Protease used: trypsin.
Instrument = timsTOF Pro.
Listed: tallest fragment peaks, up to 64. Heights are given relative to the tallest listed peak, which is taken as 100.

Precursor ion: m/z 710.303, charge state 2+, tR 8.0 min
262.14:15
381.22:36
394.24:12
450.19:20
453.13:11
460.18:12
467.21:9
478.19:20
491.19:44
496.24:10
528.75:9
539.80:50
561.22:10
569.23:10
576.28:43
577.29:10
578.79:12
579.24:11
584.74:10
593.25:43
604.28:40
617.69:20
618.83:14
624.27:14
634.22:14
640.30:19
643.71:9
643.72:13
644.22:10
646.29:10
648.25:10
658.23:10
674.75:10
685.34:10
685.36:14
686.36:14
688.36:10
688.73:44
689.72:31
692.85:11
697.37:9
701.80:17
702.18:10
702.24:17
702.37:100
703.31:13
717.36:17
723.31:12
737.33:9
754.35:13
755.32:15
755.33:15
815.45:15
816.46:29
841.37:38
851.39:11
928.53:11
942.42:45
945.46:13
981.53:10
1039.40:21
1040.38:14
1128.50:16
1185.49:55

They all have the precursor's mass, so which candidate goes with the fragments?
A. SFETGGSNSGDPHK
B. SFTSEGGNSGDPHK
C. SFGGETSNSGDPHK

Best fit: C

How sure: 99%
Fragment assignments: 381.22 y3+, 460.18 b5-H2O+, 478.19 b5+, 496.24 y4+, 561.22 b6-H2O+, 579.24 b6+, 584.74 y12-NH3++, 593.25 y12++, 640.30 y6+, 648.25 b7-H2O+, 701.80 precursor-NH3++, 737.33 y7-NH3+, 754.35 y7+, 841.37 y8+, 942.42 y9+, 1039.40 b11+, 1128.50 y11+, 1185.49 y12+